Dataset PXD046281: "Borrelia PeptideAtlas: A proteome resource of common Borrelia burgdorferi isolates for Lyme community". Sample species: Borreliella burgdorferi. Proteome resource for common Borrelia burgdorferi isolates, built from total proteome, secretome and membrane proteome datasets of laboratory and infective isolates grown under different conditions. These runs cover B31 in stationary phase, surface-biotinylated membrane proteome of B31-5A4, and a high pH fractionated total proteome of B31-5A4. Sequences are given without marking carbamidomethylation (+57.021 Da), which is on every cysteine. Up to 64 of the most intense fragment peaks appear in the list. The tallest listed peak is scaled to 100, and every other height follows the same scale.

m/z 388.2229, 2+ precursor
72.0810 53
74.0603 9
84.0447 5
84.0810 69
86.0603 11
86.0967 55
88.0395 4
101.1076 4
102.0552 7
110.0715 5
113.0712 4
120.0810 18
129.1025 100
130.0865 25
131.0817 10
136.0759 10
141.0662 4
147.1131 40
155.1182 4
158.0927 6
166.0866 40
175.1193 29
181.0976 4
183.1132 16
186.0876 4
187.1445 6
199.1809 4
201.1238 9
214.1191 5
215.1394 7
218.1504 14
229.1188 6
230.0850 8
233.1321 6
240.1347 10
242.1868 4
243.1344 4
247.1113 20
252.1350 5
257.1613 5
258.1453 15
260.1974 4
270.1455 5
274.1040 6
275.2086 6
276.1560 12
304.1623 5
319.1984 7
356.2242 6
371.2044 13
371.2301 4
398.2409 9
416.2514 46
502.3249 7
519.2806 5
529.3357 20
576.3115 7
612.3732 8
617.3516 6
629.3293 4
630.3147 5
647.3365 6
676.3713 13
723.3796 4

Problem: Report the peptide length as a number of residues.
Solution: Its length is 7 residues.

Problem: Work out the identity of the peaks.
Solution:
- 72.08: imm. V
- 74.06: imm. T
- 84.08: imm. K-NH3
- 86.10: imm. L/I
- 101.11: imm. K
- 129.10: y1-H2O
- 130.09: y1-NH3
- 147.11: y1
- 183.11: b2-CH4SO
- 201.12: y2-NH3
- 218.15: y2
- 247.11: b2
- 252.14: internal PTA-H2O
- 270.15: internal PTA
- 319.20: y3
- 356.22: precursor-CH4SO++
- 398.24: y4-H2O
- 416.25: y4
- 529.34: y5
- 612.37: y6-CH4SO
- 629.33: b6
- 676.37: y6

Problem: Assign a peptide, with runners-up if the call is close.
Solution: VM[+15.9949]IPTAK (prob. 99%)

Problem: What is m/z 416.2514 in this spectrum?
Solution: m/z 416.2514, ion y4, the last 4 residues (PTAK), charge 1+.

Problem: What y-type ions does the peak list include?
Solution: y1, y2, y3, y4, y5 and y6.

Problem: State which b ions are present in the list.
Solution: b2 and b6.

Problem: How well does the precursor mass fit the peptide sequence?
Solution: Computed m/z 388.2228, giving +0.4 ppm error.